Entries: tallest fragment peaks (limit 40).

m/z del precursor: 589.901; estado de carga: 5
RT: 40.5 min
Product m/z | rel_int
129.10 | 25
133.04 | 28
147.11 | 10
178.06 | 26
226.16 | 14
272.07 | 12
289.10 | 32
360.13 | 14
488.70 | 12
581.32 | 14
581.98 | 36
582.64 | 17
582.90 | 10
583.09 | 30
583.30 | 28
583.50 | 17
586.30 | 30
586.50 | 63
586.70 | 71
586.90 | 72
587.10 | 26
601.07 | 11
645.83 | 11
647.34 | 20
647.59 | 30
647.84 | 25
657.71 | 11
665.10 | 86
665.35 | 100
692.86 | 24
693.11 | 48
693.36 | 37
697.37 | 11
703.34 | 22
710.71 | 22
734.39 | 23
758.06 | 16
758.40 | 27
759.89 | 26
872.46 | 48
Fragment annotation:
y1 +K: 147.11
y11 2+: 581.32
y12 2+ +E: 645.83
y13 2+ +D: 703.34
y14 2+ +L: 759.89
y16 2+ +PK: 872.46
y16 3+: 581.98
y19 3+ +C[+57.0215]LL: 710.71
y20 3+ +A: 734.39
y21 3+ +A: 758.06
b2 +C[+57.0215]Q: 289.10
b3 +A: 360.13
b9 2+: 488.70
y1-H2O: 129.10
b2-NH3: 272.07
a1: 133.04
precursor-H2O 5+: 586.30
precursor-NH3 5+: 586.50
precursor-NH3 5+ 13C: 586.70
precursor-NH3 5+ 13C2: 586.90
precursor-NH3 5+ 13C3: 587.10
y21 3+ 13C: 758.40
Sequence: C[+57.0215]QAADKAAC[+57.0215]LLPKLDELRDEGKASSAK
Probability: 0.90
PTMs: carbamidomethylation on C1 and carbamidomethylation on C9
Calculated mass: 2944.4746 Da
Explained intensity: 54%
Bonds covered: 12 of 26
Precursor neutral mass: 2944.469 Da
Residues whose order the peaks leave open: C1-Q2, A4-K6, P12-K13, L17-A26

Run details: The material is from Homo sapiens. Fragmentation type: HCD.